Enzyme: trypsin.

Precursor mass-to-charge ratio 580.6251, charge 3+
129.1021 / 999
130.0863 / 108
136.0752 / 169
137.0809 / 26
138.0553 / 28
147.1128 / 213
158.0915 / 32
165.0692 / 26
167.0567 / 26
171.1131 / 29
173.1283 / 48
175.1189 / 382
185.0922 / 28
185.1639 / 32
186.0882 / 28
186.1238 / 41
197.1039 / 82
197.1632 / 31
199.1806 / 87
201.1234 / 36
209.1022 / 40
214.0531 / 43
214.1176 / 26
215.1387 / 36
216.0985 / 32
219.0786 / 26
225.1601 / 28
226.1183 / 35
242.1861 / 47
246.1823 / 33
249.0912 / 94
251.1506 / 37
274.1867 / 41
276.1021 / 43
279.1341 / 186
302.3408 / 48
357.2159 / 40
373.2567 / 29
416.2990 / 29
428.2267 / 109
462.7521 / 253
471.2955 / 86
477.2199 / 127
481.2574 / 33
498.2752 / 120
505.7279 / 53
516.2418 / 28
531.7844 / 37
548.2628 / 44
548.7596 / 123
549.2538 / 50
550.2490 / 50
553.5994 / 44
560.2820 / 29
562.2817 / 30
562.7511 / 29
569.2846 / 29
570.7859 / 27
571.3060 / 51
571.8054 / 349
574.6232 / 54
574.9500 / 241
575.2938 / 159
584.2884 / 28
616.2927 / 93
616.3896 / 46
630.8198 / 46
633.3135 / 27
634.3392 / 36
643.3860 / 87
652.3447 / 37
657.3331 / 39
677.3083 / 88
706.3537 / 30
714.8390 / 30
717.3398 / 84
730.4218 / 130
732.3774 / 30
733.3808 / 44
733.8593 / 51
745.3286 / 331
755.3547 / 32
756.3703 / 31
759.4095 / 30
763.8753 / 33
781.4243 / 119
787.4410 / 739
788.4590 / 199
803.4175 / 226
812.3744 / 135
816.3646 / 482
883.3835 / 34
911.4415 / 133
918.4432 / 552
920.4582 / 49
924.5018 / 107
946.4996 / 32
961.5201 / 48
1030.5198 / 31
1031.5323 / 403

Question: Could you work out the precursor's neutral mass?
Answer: In daltons, 1738.853, from (m/z − 1.00728) × 3.

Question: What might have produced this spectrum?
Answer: GRVDGMEAHGNTQIVR - 99%

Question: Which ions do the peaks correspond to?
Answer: y_7 787.4410, b_8 816.3646, y_1 175.1189, b_7 745.3286, y_8^2 462.7521, parent-NH3^3 574.9500, y_6 730.4218, b_9^2 477.2199, y_9^2 498.2752, b_4 428.2267, y_8 924.5018, b_6 616.2927, b_13^2 677.3083, a_7 717.3398, b_2-NH3 197.1039, parent-H2O^3 574.6232, b_10^2 505.7279, y_5 616.3896, y_2 274.1867, y_14^2 763.8753, y_1-NH3 158.0915, y_14-NH3^2 755.3547, b_11^2 562.7511